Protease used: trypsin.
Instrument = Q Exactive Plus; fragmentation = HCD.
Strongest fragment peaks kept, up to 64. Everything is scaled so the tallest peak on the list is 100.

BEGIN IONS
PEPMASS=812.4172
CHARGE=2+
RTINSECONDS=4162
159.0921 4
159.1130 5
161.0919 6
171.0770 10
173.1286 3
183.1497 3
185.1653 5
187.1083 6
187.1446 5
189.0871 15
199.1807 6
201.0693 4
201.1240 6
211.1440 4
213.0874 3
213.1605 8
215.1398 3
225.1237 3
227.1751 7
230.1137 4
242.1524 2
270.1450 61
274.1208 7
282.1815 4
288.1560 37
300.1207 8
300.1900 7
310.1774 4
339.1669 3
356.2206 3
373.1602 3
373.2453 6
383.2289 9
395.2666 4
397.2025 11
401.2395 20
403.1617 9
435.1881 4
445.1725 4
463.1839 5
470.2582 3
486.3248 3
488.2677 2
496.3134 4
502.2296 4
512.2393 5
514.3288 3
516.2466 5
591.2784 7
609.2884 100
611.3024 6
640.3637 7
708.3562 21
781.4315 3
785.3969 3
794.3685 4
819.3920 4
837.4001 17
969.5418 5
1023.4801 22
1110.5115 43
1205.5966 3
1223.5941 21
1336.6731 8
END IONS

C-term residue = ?
Lysine, written K.

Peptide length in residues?
A total of 14 residues.

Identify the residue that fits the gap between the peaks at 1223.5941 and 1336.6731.
The match is leucine or isoleucine (L/I): gap 113.0790, residue mass 113.0841.

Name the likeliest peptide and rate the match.
TSVLLSWEVPDSYK
ID confidence: 0.99

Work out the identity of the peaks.
310.18 = y(2)+ +YK | 512.24 = y(4)+ +DS | 609.29 = y(5)+ +P | 708.36 = y(6)+ +V | 837.40 = y(7)+ +E | 1023.48 = y(8)+ +W | 1110.51 = y(9)+ +S | 1223.59 = y(10)+ +L | 1336.67 = y(11)+ +L | 189.09 = b(2)+ +TS | 288.16 = b(3)+ +V | 401.24 = b(4)+ +L | 514.33 = b(5)+ +L | 591.28 = y(5)-H2O+ | 819.39 = y(7)-H2O+ | 171.08 = b(2)-H2O+ | 270.15 = b(3)-H2O+ | 383.23 = b(4)-H2O+ | 496.31 = b(5)-H2O+ | 161.09 = a(2)+ | 373.25 = a(4)+ | 159.11 = SV-CO internal | 173.13 = LS-CO internal | 185.17 = VL-CO internal | 187.11 = SV internal | 199.18 = LL-CO internal | 201.12 = LS internal | 213.09 = PD internal | 213.16 = VL internal | 227.18 = LL internal | 274.12 = SW internal | 282.18 = SVL-H2O internal | 300.12 = PDS internal | 300.19 = SVL internal | 403.16 = SWE internal | 463.18 = PDSY internal | 502.23 = SWEV internal | 516.25 = LSWE internal | 159.09 = imm W